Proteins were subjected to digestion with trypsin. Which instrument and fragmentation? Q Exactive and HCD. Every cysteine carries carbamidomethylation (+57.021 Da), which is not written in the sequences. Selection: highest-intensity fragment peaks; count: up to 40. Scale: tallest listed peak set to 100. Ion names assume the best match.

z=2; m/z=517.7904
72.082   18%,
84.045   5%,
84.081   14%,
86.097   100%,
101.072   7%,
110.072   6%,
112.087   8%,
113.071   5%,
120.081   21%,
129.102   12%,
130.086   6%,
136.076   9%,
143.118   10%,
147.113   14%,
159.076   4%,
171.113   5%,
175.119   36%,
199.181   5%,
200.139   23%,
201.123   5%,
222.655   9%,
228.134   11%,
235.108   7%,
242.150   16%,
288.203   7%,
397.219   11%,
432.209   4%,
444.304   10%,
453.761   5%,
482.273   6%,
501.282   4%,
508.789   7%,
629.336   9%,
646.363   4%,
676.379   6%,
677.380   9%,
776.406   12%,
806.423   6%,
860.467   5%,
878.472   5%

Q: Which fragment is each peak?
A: 175.119 y1, 444.304 y3, 646.363 y5, 397.219 y6^2, 453.761 y7^2, 482.273 y8^2, 242.150 b3, 860.467 b8, 629.336 y5-17, 776.406 y6-17, 101.072 a2, 508.789 parent-18^2, 143.118 internal GI-28, 171.113 internal GI, 235.108 internal FS, 86.097 L/I immonium, 112.087 R-17 immonium, 120.081 F immonium

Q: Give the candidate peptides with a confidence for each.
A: AGIFSDLRR 99%

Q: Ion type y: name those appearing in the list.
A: y1, y3, y5, y6, y7 and y8.

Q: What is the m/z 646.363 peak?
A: The signal at m/z 646.363 is annotated y5: the last 5 residues (SDLRR), charge 1+.